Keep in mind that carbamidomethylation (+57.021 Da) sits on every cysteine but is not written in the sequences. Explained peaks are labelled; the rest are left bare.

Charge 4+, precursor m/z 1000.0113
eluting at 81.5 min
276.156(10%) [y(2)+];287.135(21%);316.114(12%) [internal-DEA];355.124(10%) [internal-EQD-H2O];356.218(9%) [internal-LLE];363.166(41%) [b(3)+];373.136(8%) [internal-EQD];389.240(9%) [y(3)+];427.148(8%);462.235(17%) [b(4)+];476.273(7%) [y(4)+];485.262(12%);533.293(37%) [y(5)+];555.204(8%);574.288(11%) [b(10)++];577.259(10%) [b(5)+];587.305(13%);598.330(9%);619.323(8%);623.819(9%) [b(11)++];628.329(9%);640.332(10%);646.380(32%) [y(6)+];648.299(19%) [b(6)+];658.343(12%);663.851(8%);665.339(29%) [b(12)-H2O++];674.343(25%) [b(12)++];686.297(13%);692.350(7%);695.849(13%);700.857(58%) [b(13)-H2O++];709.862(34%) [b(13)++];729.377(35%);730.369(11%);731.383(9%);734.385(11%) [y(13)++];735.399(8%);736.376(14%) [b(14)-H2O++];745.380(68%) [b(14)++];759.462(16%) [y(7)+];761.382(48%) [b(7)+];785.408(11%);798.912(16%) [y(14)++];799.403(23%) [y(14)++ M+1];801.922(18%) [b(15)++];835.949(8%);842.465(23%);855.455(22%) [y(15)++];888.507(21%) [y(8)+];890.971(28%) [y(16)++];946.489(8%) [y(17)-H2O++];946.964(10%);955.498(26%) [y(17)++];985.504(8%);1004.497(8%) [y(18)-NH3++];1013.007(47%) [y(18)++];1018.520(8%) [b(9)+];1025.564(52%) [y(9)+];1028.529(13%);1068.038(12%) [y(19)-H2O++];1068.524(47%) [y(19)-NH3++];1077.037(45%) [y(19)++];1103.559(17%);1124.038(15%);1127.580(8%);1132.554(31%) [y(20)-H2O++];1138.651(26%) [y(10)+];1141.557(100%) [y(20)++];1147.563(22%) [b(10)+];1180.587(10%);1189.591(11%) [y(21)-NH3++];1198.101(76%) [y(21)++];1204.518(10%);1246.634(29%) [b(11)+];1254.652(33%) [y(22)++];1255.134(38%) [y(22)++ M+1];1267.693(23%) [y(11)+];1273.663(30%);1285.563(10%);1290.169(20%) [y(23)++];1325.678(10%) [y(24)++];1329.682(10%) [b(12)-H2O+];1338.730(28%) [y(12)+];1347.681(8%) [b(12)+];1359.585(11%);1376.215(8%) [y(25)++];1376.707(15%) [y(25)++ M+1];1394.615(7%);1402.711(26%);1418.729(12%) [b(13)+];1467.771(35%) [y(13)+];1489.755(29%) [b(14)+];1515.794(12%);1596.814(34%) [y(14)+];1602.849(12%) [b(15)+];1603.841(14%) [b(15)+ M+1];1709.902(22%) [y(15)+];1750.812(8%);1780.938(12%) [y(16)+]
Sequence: YAQVDAIKEEVTAALLEQDEALEEAEIHEILGSLEK
Posterior probability: 99%
Elemental formula: C175H282N42O64 | Calculated mass: 3996.0103 Da | Error: +1.4 ppm | Bond coverage: 31 of 35 | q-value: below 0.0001 | Protein match: Polyribonucleotide nucleotidyltransferase (pnp, Q7MYZ0) | Protein's organism: Photorhabdus laumondii | Precursor neutral mass: 3996.016 Da

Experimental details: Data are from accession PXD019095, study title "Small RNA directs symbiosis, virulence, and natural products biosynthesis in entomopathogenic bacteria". The sample was taken from Photorhabdus laumondii. Protein digestion was performed with trypsin. Tandem mass spectra were obtained on Q Exactive.